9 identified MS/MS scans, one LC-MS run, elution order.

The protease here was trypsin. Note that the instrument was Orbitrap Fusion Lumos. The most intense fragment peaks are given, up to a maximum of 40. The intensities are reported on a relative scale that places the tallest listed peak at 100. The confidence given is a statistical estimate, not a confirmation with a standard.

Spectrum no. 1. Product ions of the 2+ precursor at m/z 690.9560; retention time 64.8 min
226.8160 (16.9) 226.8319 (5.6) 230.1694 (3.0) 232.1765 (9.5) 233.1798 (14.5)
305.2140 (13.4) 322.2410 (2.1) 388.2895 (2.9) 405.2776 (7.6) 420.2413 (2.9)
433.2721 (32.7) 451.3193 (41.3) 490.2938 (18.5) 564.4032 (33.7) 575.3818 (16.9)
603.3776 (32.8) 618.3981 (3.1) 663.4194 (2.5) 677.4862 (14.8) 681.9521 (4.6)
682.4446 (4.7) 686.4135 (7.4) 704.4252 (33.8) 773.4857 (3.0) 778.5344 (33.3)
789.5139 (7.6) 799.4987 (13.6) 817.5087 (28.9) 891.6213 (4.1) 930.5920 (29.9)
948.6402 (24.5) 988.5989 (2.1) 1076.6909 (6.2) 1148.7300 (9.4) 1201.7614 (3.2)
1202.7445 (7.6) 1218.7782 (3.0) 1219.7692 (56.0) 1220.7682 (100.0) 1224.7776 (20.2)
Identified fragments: 305.2140 whole tag, 405.2776 a1, 433.2721 b1, 451.3193 y1, 490.2938 b2, 564.4032 y2, 575.3818 a3, 603.3776 b3, 677.4862 y3, 681.9521 prec-H2O^2, 682.4446 prec-NH3^2, 686.4135 b4-H2O, 704.4252 b4, 778.5344 y4, 789.5139 a5, 799.4987 b5-H2O, 817.5087 b5, 891.6213 y5, 930.5920 b6, 948.6402 y6
Suggested sequence: (tmtpro)-QGITIIK(tmtpro)
How sure: 0.90
Alternative assignments: (tmtpro)-QGITILK(tmtpro), probability 0.05
Leucine and isoleucine cannot be told apart here.
Formula: C51[13C]14H115N11[15N]4O16
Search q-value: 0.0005
Neutral mass: 1379.897 Da
Order not shown by the fragments: none

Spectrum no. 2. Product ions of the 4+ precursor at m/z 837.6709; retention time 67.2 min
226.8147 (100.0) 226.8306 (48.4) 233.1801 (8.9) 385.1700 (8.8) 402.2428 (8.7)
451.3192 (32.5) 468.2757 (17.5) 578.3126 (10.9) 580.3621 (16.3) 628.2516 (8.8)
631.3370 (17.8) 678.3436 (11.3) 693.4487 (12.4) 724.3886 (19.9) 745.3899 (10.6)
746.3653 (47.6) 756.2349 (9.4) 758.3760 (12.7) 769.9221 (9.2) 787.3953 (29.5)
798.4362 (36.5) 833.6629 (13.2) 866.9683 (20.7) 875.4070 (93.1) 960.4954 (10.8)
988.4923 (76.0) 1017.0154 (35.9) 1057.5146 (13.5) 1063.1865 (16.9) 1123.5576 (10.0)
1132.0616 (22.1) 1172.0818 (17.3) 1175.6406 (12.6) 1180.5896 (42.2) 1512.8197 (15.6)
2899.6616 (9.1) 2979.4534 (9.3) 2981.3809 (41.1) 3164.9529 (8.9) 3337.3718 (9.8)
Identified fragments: 385.1700 int(PTEG), 451.3192 y1, 468.2757 b1, 578.3126 y12^3, 580.3621 y2, 628.2516 int(PTEGNE), 631.3370 b2, 678.3436 y15^3, 693.4487 y3, 746.3653 b3, 769.9221 y10^2, 787.3953 y18^3, 798.4362 y11^2, 866.9683 y12^2, 875.4070 b4, 960.4954 a5, 988.4923 b5, 1017.0154 y15^2, 1123.5576 y17-NH3^2, 1132.0616 y17^2, 1172.0818 y18-NH3^2, 1180.5896 y18^2
Suggested sequence: (tmtpro)-YYDELPTEGNEHGQAFRDVELEK(tmtpro)
How sure: 0.99
Formula: C136[13C]14H225N33[15N]4O49
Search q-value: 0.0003
Neutral mass: 3346.654 Da
Order not shown by the fragments: T7-E8, G9-E11, Q14-E20

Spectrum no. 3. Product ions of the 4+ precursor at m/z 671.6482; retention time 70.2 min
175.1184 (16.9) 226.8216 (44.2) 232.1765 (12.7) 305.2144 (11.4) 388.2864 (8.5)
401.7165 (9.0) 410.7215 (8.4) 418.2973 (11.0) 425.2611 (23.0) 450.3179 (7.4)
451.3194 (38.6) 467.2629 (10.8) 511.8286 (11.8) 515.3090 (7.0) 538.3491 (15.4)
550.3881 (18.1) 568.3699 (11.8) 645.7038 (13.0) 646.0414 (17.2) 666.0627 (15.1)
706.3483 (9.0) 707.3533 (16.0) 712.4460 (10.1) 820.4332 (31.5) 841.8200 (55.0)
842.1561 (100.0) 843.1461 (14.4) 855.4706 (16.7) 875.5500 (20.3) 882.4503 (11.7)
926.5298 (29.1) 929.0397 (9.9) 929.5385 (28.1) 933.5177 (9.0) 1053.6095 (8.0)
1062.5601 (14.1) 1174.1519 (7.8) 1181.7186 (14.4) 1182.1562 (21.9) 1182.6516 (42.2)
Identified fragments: 175.1184 y1, 305.2144 whole tag, 425.2611 y3, 511.8286 b4^2, 515.3090 y6^2, 568.3699 b5^2
Suggested sequence: (tmtpro)-DK(tmtpro)GLLTAFAEGK(tmtpro)DIHR
How sure: 0.90
Formula: C102[13C]21H202N26[15N]6O33
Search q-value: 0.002
Neutral mass: 2682.564 Da
Order not shown by the fragments: D1-L4, T6-E10, G11-D13, I14-H15

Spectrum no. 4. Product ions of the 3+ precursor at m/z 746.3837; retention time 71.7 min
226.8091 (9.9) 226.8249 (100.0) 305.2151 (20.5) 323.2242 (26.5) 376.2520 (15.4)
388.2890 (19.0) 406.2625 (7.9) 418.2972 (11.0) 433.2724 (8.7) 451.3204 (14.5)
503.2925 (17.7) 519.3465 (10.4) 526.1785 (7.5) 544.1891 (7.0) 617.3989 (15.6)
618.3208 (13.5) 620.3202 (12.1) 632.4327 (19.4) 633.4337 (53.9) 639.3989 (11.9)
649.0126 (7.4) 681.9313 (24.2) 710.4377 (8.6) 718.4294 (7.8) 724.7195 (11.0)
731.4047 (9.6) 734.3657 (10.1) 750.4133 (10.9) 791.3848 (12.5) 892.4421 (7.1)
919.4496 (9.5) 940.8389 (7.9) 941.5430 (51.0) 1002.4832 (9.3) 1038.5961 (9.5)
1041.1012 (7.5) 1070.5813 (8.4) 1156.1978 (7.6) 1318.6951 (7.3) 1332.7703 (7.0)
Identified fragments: 305.2151 whole tag, 376.2520 b1, 503.2925 y4, 618.3208 y5, 620.3202 b3, 731.4047 y6, 734.3657 b4, 791.3848 b5, 919.4496 b6, 941.5430 y8, 1002.4832 b7-H2O, 1070.5813 y9, 1318.6951 y11
Suggested sequence: (tmtpro)-AEDNGQTFEPLIDVQTR
How sure: 0.99
Formula: C90[13C]7H154N24[15N]2O34
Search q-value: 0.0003
Neutral mass: 2236.129 Da
Order not shown by the fragments: E2-D3, T7-F8, P10-L11, V14-R17

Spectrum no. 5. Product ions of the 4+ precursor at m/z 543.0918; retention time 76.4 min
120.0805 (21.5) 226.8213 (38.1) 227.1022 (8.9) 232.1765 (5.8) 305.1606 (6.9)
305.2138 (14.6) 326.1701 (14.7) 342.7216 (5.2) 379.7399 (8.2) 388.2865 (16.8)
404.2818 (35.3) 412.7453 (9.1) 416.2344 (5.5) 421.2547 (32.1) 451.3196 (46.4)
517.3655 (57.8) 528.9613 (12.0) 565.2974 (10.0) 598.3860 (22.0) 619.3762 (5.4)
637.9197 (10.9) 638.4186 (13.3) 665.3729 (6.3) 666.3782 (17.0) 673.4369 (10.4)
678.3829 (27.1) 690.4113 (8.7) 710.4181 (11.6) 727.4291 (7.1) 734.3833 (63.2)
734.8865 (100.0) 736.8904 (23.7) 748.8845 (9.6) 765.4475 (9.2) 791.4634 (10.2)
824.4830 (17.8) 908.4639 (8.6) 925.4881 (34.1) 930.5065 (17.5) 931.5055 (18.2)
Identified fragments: 120.0805 imm. F, 305.2138 whole tag, 326.1701 int(PLD), 404.2818 b1, 412.7453 y4^2, 451.3196 y1, 517.3655 b2, 598.3860 y2, 619.3762 int(DK(tmtpro)A), 637.9197 b6^2, 638.4186 b6^2 isotope, 673.4369 b7^2, 727.4291 y3, 824.4830 y4
Suggested sequence: (tmtpro)-VIPLDK(tmtpro)APEFK(tmtpro)
How sure: 0.99
Formula: C84[13C]21H172N16[15N]6O25
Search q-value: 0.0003
Neutral mass: 2168.338 Da
Order not shown by the fragments: P3-K6

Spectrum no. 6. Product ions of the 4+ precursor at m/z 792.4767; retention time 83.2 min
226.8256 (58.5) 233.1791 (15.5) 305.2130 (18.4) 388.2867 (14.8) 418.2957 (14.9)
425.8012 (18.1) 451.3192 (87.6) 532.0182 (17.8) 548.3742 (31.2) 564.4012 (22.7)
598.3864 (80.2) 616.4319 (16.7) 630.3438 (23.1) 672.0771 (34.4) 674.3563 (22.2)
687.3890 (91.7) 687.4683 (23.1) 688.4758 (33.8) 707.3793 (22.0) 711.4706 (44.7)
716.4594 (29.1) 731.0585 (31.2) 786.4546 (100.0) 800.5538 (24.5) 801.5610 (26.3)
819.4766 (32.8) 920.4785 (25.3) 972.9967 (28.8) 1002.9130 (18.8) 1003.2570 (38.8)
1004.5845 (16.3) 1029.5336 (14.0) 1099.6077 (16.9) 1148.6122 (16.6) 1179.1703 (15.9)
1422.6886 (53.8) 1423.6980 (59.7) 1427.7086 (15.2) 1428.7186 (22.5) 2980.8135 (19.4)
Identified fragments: 305.2130 whole tag, 418.2957 b1, 425.8012 b2^2, 451.3192 y1, 532.0182 b6^3, 598.3864 y2, 672.0771 b9^3, 711.4706 y3, 786.4546 b12^3, 819.4766 b13^3, 1179.1703 b12^2
Suggested sequence: (tmtpro)-LK(tmtpro)PVK(tmtpro)DYQEIDDVLFK(tmtpro)
How sure: 0.99
Formula: C123[13C]28H244N24[15N]8O39
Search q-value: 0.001
Neutral mass: 3165.878 Da
Order not shown by the fragments: P3-D6, Y7-E9, I10-D12

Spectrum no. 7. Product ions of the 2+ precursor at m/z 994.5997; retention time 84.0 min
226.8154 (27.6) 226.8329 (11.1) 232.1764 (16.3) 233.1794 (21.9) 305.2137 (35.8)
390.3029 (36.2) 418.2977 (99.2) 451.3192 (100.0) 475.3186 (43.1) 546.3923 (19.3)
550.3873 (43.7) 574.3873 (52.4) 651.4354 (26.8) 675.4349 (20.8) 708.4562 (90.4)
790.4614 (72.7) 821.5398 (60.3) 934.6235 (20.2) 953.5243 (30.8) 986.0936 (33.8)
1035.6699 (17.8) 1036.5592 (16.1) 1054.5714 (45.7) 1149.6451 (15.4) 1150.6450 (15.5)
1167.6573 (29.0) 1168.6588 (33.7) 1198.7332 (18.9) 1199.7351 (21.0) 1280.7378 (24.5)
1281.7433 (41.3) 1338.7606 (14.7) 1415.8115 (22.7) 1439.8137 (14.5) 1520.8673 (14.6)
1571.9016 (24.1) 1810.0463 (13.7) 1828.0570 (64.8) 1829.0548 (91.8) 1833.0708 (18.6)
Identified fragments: 305.2137 whole tag, 390.3029 a1, 418.2977 b1, 451.3192 y1, 475.3186 b2, 546.3923 a3, 550.3873 y2, 574.3873 b3, 651.4354 y3, 675.4349 b4, 708.4562 y4, 790.4614 b5, 821.5398 y5, 934.6235 y6, 953.5243 b6, 986.0936 prec-NH3^2, 1035.6699 y7, 1036.5592 b7-H2O, 1054.5714 b7, 1149.6451 b8-H2O, 1150.6450 b8-H2O isotope, 1167.6573 b8, 1168.6588 b8 isotope, 1198.7332 y8, 1199.7351 y8 isotope, 1280.7378 b9
Suggested sequence: (tmtpro)-IGVTDYTILGTVK(tmtpro)
How sure: 0.99
Formula: C79[13C]14H156N16[15N]4O26
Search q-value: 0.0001
Neutral mass: 1987.185 Da
Order not shown by the fragments: none

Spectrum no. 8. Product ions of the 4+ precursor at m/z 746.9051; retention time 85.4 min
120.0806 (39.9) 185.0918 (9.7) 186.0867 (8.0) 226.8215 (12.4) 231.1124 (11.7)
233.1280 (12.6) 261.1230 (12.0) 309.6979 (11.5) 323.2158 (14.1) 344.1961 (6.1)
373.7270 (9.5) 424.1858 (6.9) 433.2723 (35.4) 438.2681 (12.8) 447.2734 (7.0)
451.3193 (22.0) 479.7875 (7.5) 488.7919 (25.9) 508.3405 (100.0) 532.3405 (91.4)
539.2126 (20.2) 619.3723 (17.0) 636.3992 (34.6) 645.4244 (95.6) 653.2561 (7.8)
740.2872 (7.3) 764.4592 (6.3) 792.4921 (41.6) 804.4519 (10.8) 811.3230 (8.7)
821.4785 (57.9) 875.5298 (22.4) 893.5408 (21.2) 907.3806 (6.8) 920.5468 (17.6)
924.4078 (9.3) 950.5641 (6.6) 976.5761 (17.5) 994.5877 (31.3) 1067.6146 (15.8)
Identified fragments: 120.0806 imm. F, 186.0867 int(GQ), 233.1280 int(PY-CO), 261.1230 int(PY), 424.1858 int(PYY), 433.2723 b1, 451.3193 y1, 508.3405 y2, 532.3405 b2, 539.2126 int(PYYD), 619.3723 y3-NH3, 636.3992 y3, 645.4244 b3, 653.2561 int(PYYDN), 740.2872 int(PYYDNS), 764.4592 y4, 792.4921 b4, 804.4519 y5-NH3, 821.4785 y5, 875.5298 b5-H2O, 893.5408 b5, 920.5468 y6, 976.5761 b6-H2O, 994.5877 b6, 1067.6146 y7
Suggested sequence: (tmtpro)-QVLFTTPYYDNSALFVGQQGK(tmtpro)
How sure: 0.99
Formula: C126[13C]14H212N28[15N]4O39
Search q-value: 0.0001
Neutral mass: 2983.591 Da
Order not shown by the fragments: P7-L14

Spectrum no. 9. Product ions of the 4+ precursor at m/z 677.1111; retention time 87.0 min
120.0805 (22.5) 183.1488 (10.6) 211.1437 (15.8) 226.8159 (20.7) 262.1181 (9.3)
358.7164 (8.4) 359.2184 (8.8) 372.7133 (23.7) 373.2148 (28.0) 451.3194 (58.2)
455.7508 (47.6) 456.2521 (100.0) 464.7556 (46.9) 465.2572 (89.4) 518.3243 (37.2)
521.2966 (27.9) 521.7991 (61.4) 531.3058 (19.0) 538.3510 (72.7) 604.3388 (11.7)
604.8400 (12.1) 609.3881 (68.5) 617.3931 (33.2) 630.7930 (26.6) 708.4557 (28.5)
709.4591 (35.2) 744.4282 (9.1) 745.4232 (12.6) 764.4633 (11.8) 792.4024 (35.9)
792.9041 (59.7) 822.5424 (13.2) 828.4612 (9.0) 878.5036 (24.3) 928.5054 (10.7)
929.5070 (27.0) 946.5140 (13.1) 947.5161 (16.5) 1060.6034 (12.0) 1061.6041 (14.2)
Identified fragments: 120.0805 imm. F, 617.3931 b3, 630.7930 y11^2, 764.4633 b4, 792.4024 y14^2, 792.9041 y14^2 isotope, 878.5036 b5
Suggested sequence: (tmtpro)-QLAFNMLPLLPDSEGSVREER
How sure: 0.90
Formula: C112[13C]7H194N30[15N]2O37S
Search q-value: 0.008
Neutral mass: 2704.415 Da
Order not shown by the fragments: Q1-A3, M6-L7, P8-L10, P11-R21